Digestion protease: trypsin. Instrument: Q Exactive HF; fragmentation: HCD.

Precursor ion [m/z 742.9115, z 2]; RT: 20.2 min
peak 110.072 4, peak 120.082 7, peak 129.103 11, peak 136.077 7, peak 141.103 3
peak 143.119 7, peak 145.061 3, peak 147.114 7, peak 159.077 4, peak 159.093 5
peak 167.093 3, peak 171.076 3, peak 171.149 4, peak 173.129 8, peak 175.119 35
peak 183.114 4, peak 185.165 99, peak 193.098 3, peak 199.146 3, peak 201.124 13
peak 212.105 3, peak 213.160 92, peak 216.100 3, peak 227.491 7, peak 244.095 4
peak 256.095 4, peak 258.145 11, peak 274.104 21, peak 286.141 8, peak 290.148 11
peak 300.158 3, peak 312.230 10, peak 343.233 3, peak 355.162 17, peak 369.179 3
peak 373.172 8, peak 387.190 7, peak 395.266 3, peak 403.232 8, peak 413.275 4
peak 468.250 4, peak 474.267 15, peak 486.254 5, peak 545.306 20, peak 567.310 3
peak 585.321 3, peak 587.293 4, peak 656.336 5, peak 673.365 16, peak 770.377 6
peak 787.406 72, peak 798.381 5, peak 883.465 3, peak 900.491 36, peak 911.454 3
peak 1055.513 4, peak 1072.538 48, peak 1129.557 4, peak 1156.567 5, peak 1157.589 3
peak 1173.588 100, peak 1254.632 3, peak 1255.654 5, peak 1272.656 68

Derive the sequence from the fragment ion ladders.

Since the precursor at m/z 742.9115 has charge 2+, its neutral mass is 1483.808 Da.

The y series is read from the C-terminus and starts from water plus a proton (19.018):
y1 175.119: +156.101 = R
y2 290.148: +115.029 = D
y3 403.232: +113.084 = L/I
y4 474.267: +71.035 = A
y5 545.306: +71.039 = A
y6 673.365: +128.059 = Q
y7 787.406: +114.041 = N
y8 900.491: +113.085 = L/I
y9 1072.538: +172.047 = D(+57.02)
y10 1173.588: +101.050 = T
y11 1272.656: +99.068 = V
Gap between the last y ion and the whole peptide (MH+): 212.16 = perhaps L/I + V (order unknown)

From a start of one proton (1.007), the b ions read from the N-terminal end:
b2 213.160: +212.153 = perhaps L/I + V (order unknown)
b3 312.230: +99.070 = V
b4 413.275: +101.045 = T
b5 585.321: +172.046 = D(+57.02)

These singly charged ions give only part of the sequence: [gap 212.153]VTD(+57.02)LNQAALDR. Leu and Ile weigh the same, so both are written L.

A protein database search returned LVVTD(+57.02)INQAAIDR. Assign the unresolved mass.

LV accounts for the 212.153 gap (calc. 212.152).
Total: 1483.799 Da calculated, 1483.808 Da from the precursor.

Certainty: fairly high, 90%
Marked peaks:
y1 +R 175.119
y2 +D 290.148
y3 +I 403.232
y4 +A 474.267
y5 +A 545.306
y6 +Q 673.365
y7 +N 787.406
y8 +I 900.491
y9 +D(+57.02) 1072.538
y10 +T 1173.588
y10^2 587.293
y11 +V 1272.656
b2 +LV 213.160
b3 +V 312.230
b4 +T 413.275
b5 +D(+57.02) 585.321
y6-NH3 656.336
y7-NH3 770.377
y8-NH3 883.465
y9-NH3 1055.513
y10-NH3 1156.567
y11-H2O 1254.632
b4-H2O 395.266
b5-H2O 567.310
a2 185.165
int. VV-CO 171.149
int. VT-CO 173.129
int. VT-H2O 183.114
int. VV 199.146
int. VT 201.124
int. TD(+57.02)-H2O 256.095
int. D(+57.02)I-CO 258.145
int. TD(+57.02) 274.104
int. D(+57.02)I 286.141
int. AID 300.158
int. VTD(+57.02)-H2O 355.162
int. TD(+57.02)I-H2O 369.179
int. VTD(+57.02) 373.172
int. TD(+57.02)I 387.190
int. VTD(+57.02)I 486.254